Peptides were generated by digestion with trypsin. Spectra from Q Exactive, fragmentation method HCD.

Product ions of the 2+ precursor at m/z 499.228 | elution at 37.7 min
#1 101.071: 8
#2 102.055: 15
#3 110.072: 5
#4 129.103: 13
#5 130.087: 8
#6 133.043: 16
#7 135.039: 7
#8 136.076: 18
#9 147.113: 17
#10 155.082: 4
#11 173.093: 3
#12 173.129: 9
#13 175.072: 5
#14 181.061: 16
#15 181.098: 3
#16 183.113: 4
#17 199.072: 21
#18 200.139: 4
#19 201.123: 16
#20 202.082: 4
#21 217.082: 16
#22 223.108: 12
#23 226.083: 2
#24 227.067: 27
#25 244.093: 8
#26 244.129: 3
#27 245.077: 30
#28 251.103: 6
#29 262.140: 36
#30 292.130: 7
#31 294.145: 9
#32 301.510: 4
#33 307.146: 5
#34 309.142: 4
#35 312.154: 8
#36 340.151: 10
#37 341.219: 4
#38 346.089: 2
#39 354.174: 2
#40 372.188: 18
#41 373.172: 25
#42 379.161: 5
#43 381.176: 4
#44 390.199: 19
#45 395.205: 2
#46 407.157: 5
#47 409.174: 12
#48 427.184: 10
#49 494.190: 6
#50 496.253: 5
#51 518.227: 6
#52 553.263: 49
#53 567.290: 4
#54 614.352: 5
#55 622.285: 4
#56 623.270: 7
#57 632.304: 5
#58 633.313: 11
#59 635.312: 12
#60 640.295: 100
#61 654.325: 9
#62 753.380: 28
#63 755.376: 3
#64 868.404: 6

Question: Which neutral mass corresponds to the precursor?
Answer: Taking the proton mass 1.00728 off the m/z and then multiplying by 2 gives 996.441 Da.

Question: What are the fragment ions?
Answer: 147.113: y1+ +K, 262.140: y2+ +D, 390.199: y3+ +Q, 553.263: y4+ +Y, 640.295: y5+ +S, 753.380: y6+ +L, 868.404: y7+ +D, 245.077: b2+ +ED, 129.103: y1-H2O+, 130.087: y1-NH3+, 244.129: y2-H2O+, 372.188: y3-H2O+, 373.172: y3-NH3+, 622.285: y5-H2O+, 623.270: y5-NH3+, 227.067: b2-H2O+, 340.151: b3-H2O+, 427.184: b4-H2O+, 102.055: a1+, 217.082: a2+, 173.129: LS-CO internal, 183.113: LS-H2O internal, 201.123: LS internal, 223.108: SY-CO internal, 244.093: QD internal, 251.103: SY internal, 292.130: YQ internal, 379.161: SYQ internal, 407.157: YQD internal, 494.190: SYQD internal, 101.071: Imm-Q, 136.076: Imm-Y

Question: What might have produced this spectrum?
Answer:
- EDLSYQDK: almost certain, 99%

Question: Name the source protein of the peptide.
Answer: Plastin-1 (PLS1, P19179, Gallus gallus), residues 574 to 581.

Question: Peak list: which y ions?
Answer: y1, y2, y3, y4, y5, y6 and y7.